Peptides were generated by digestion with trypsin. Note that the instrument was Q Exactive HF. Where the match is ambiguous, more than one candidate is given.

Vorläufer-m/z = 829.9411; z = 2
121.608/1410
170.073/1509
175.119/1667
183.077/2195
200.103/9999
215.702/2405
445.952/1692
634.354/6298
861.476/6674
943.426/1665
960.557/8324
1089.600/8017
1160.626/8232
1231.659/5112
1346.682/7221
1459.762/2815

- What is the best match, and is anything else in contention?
  AQLDAAEVNLGSTTIR [0.99]

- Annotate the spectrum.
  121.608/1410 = ?
170.073/1509 = ?
175.119/1667 = y1
183.077/2195 = b2-NH3
200.103/9999 = b2
215.702/2405 = ?
445.952/1692 = ?
634.354/6298 = y6
861.476/6674 = y8
943.426/1665 = ?
960.557/8324 = y9
1089.600/8017 = y10
1160.626/8232 = y11
1231.659/5112 = y12
1346.682/7221 = y13
1459.762/2815 = y14

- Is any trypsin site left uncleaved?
  None were missed.

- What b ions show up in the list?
  b2.

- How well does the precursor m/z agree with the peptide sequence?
  Since the calculated m/z is 829.9390, the error works out to +2.5 ppm.